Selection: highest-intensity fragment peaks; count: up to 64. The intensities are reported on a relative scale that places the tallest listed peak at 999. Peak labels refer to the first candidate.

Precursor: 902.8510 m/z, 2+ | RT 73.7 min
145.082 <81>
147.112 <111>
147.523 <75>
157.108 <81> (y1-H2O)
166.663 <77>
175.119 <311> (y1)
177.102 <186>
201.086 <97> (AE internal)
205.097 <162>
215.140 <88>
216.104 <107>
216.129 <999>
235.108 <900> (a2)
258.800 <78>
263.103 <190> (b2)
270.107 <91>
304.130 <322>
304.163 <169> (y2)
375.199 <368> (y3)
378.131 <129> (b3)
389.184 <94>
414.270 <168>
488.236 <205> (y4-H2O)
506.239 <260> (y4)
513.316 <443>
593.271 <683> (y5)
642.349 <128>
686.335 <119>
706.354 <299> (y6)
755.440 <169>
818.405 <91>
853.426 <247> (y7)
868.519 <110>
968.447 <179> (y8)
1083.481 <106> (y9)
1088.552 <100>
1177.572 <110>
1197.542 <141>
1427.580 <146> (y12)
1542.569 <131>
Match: DFDDDNDDFLSMAER
Estimated confidence: confident
Could also be: none found
Backbone bonds with an ion: 11 of 14
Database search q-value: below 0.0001
Organism: Bos taurus
Order not shown by the fragments: D1-F2, D4-N6

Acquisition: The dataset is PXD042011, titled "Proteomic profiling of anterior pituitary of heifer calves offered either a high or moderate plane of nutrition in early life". Sample species: Bos taurus. Proteolysis: trypsin. For these measurements the instrument was Q Exactive HF and fragmentation was done by HCD.